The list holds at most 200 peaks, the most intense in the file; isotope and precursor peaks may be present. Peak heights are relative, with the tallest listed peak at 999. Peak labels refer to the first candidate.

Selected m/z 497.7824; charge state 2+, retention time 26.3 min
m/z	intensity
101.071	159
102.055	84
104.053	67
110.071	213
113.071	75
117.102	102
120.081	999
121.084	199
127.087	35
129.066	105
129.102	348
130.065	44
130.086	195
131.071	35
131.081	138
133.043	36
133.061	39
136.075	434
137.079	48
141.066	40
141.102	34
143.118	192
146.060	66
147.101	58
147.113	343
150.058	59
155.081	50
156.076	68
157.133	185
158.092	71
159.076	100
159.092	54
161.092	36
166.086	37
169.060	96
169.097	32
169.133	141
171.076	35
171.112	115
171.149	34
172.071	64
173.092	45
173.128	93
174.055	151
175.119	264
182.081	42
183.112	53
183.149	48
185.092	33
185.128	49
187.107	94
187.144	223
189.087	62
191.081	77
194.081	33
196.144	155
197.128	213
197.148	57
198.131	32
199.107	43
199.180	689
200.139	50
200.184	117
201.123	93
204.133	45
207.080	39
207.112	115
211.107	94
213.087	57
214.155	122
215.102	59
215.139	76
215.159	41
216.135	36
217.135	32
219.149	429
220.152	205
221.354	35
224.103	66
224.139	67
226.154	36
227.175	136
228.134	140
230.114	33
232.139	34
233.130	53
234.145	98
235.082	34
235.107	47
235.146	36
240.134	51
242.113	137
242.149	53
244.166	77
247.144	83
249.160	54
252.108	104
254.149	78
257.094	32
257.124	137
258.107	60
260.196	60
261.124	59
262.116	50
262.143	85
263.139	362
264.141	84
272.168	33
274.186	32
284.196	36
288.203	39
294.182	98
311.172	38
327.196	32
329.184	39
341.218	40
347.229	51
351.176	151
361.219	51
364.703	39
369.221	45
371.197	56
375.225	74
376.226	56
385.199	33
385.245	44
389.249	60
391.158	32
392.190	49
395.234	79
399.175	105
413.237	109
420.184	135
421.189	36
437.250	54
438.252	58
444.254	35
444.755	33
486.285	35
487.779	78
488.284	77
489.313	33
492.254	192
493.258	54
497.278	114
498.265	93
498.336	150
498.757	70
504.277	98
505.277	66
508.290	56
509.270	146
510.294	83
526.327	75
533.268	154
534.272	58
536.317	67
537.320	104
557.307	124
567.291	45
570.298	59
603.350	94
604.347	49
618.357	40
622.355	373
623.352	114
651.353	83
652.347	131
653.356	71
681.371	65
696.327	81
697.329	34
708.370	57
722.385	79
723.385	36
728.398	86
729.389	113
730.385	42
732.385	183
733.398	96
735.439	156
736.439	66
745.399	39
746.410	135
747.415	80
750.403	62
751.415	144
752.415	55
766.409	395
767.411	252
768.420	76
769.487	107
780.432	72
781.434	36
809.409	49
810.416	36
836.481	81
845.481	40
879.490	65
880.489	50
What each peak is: [(120.081, "imm F"), (622.355, "y5"), (129.102, "y1-H2O"), (147.113, "y1"), (121.084, "imm F+i"), (130.086, "y1-NH3"), (735.439, "y6"), (509.270, "y4"), (131.081, "a2"), (242.113, "b3-H2O"), (159.076, "b2"), (294.182, "y2"), (836.481, "y7"), (736.439, "y6+i"), (341.218, "int(IIN)"), (141.066, "b2-H2O"), (329.184, "int(INT)"), (311.172, "int(INT-H2O)")]
Sequence: ASTIINTFK
Match confidence: very strong, 99%
Modifications: none; Precursor error: +0.8 ppm; Measured neutral mass: 993.550 Da

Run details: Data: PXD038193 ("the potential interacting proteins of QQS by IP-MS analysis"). Biological source: Arabidopsis thaliana. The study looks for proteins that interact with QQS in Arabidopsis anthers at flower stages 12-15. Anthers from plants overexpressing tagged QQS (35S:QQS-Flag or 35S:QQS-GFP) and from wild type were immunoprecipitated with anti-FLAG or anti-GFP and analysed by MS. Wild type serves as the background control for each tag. Sample details: material: anthers; time: flower stage 12-15; genotype: QQS overexpression (35S:QQS-GFP); extract: anti-GFP immunoprecipitation. Digestion of the proteins employed trypsin. Which instrument and fragmentation? LTQ and HCD.